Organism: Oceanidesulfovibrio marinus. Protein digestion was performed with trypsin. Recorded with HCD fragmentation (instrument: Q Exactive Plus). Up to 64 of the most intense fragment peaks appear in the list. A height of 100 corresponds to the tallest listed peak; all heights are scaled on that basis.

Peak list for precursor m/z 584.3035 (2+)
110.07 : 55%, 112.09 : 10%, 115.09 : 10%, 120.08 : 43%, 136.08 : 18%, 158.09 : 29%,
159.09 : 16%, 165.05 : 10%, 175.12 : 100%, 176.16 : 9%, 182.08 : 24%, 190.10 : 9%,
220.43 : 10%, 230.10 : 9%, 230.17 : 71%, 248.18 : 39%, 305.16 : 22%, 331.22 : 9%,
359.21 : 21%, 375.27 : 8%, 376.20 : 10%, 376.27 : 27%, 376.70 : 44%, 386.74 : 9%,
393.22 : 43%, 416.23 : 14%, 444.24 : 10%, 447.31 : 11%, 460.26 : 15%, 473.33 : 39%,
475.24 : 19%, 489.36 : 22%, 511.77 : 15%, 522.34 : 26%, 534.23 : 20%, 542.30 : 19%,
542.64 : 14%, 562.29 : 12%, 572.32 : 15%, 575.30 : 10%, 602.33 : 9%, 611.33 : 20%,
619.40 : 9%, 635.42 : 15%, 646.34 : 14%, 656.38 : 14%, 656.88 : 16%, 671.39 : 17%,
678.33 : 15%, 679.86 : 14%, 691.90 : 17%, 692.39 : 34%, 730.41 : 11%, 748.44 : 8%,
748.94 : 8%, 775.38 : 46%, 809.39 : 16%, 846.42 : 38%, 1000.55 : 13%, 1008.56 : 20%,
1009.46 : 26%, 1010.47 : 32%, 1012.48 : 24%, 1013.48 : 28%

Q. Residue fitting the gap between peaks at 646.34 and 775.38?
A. A difference of 129.04 is observed; it matches glutamate (E), residue mass 129.04.

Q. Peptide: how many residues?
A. 7 residues in total.

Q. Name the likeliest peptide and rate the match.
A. [TMT6plex]-ETWEAFR
Estimated probability: 99%

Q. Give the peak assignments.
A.
175.12: y1
230.17: intact tag
775.38: b4
120.08: imm(F)
393.22: y3
846.42: b5
158.09: y1-17
305.16: y2-17
359.21: b1
534.23: internal-WEAF
809.39: y6
159.09: imm(W)
460.26: b2
646.34: b3
112.09: imm(R-17)
575.30: precursor-18(2+)
376.20: y3-17
331.22: a1

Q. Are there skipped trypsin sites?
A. No.

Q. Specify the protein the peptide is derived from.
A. TIGR03960 family B12-binding radical SAM protein (E8L03_07685, A0ABX6NF92), residues 783 to 789 (shared; other genes: 1).

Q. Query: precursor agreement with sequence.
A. The expected m/z is 584.3034, making the error +0.1 ppm.

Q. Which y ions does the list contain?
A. y1, y3 and y6.